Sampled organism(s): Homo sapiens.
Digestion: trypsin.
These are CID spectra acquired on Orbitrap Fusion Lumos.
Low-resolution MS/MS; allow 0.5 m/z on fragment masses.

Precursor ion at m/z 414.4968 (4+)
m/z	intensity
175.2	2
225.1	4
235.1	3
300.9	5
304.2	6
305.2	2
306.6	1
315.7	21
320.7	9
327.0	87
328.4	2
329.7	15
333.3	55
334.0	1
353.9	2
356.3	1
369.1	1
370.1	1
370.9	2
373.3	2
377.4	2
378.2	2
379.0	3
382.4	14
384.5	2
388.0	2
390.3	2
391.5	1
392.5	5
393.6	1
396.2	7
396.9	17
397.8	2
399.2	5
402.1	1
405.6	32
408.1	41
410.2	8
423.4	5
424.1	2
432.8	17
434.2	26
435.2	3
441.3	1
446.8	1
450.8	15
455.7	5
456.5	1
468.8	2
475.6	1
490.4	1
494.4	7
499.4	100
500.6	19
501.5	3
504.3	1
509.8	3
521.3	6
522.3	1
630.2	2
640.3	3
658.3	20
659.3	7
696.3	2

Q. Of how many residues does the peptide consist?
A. It has 9 residues.

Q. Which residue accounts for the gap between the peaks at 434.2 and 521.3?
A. Difference 87.1, in line with serine (S) (residue mass 87.0).

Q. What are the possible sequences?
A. [TMTpro]-ESHPHGVK[TMTpro]R
Confidence: 99%
Other contenders: none close

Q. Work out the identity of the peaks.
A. 304.2: y2(2+) +K[TMTpro]R; 382.4: y4(2+) +GV; 450.8: y5(2+) +H; 499.4: y6(2+) +P; 333.3: y6(3+); 408.1: y8(3+) +SH; 434.2: b1 +[TMTpro]-E; 521.3: b2 +S; 658.3: b3 +H; 329.7: b3(2+); 378.2: b4(2+) +P; 640.3: b3-H2O; 630.2: a3; 410.2: p-H2O(4+); 435.2: b1 isotope; 522.3: b2 isotope; 659.3: b3 isotope

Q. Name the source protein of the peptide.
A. Small acidic protein (SMAP, O00193), residues 6 to 14.